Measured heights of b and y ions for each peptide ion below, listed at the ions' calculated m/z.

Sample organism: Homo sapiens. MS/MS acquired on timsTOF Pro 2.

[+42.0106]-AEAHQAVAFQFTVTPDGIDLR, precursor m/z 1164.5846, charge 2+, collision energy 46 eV
[
> 573.336, 702 <y5>
> 579.252, 1000 <b5>
> 650.289, 274 <b6>
> 688.362, 310 <y6>
> 820.395, 476 <b8>
> 886.463, 155 <y8>
> 967.463, 119 <b9>
]

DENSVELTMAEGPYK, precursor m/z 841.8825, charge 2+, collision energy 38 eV
[
> 245.077, 789 <b2>
> 310.176, 514 <y2>
> 359.120, 440 <b3>
> 407.229, 358 <y3>
> 446.152, 881 <b4>
> 464.250, 615 <y4>
> 545.220, 1000 <b5>
> 593.293, 321 <y5>
> 664.330, 927 <y6>
> 674.263, 220 <b6>
> 787.347, 211 <b7>
> 795.371, 679 <y7>
> 888.395, 587 <b8>
> 896.418, 560 <y8>
> 1009.502, 578 <y9>
> 1019.435, 220 <b9>
> 1138.545, 780 <y10>
> 1219.515, 193 <b11>
> 1237.613, 229 <y11>
> 1324.645, 92 <y12>
> 1438.688, 422 <y13>
]

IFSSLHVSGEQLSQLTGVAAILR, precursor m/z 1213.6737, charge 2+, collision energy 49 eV
[
> 435.224, 1000 <b4>
> 543.361, 244 <y5>
> 699.451, 600 <y7>
> 784.435, 467 <b7>
> 800.499, 244 <y8>
]

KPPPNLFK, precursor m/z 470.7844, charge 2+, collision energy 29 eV
[
> 226.155, 328 <b2>
> 294.181, 518 <y2>
> 407.265, 124 <y3>
> 521.308, 80 <y4>
> 534.303, 255 <b5>
> 618.361, 628 <y5>
> 647.388, 73 <b6>
> 715.414, 1000 <y6>
> 812.466, 255 <y7>
]

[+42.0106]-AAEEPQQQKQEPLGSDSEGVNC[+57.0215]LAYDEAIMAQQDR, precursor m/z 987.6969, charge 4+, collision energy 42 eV
[
> 314.135, 688 <b3>
> 546.263, 597 <y4>
> 617.300, 610 <y5>
> 670.301, 909 <y11++>
> 748.341, 610 <y6>
> 861.425, 805 <y7>
> 924.406, 416 <b8>
> 932.462, 130 <y8>
> 948.933, 740 <y16++>
> 1176.531, 390 <y10>
> 1180.559, 143 <b10>
> 1186.510, 1000 <y21++>
> 1213.032, 299 <b22++>
> 1309.602, 143 <b11>
> 1320.089, 312 <y24++>
> 1339.595, 130 <y11>
]

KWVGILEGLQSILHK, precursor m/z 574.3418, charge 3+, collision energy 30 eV
[
> 284.172, 552 <y2>
> 299.190, 1000 <y5++>
> 315.182, 126 <b2>
> 397.256, 115 <y3>
> 442.255, 724 <b8++>
> 510.340, 712 <y4>
> 569.335, 115 <y10++>
> 584.355, 712 <b5>
> 597.372, 552 <y5>
> 697.440, 793 <b6>
> 725.430, 483 <y6>
> 838.515, 310 <y7>
> 883.504, 264 <b8>
> 1024.579, 253 <y9>
]

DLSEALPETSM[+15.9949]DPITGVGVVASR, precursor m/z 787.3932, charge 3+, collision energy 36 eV
[
> 229.118, 1000 <b2>
> 262.151, 975 <y2>
> 372.722, 568 <y8++>
> 423.246, 753 <y9++>
> 744.436, 654 <y8>
> 845.484, 148 <y9>
> 1066.531, 123 <y21++>
]

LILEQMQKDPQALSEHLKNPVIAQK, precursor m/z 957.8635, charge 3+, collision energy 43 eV
[
> 227.175, 688 <b2>
> 275.171, 612 <y2>
> 340.259, 363 <b3>
> 346.208, 663 <y3>
> 459.293, 550 <y4>
> 469.302, 900 <b4>
> 574.351, 1000 <y10++>
> 597.361, 275 <b5>
> 638.872, 788 <y11++>
> 655.414, 300 <y6>
> 682.388, 500 <y12++>
> 698.369, 500 <b12++>
> 728.401, 288 <b6>
> 769.457, 137 <y7>
> 887.005, 137 <y16++>
> 897.552, 312 <y8>
> 931.477, 337 <b16++>
> 944.518, 550 <y17++>
> 1008.565, 288 <y18++>
> 1010.636, 788 <y9>
> 1052.067, 387 <b18++>
> 1072.595, 700 <y19++>
> 1099.582, 288 <b9>
> 1109.089, 400 <b19++>
> 1138.115, 650 <y20++>
> 1147.695, 375 <y10>
> 1202.144, 550 <y21++>
> 1263.691, 925 <b22++>
> 1266.666, 788 <y22++>
> 1299.210, 125 <b23++>
> 1323.208, 300 <y23++>
> 1363.769, 125 <y12>
> 1595.846, 363 <b14>
]

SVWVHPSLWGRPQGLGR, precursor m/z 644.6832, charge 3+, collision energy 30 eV
[
> 373.187, 316 <b3>
> 402.246, 89 <y4>
> 420.744, 156 <y8++>
> 472.255, 244 <b4>
> 513.783, 133 <y9++>
> 609.314, 111 <b5>
> 613.841, 444 <y11++>
> 627.357, 173 <y6>
> 653.346, 191 <b11++>
> 662.368, 1000 <y12++>
> 730.897, 333 <y13++>
> 780.431, 351 <y14++>
> 873.471, 311 <y15++>
]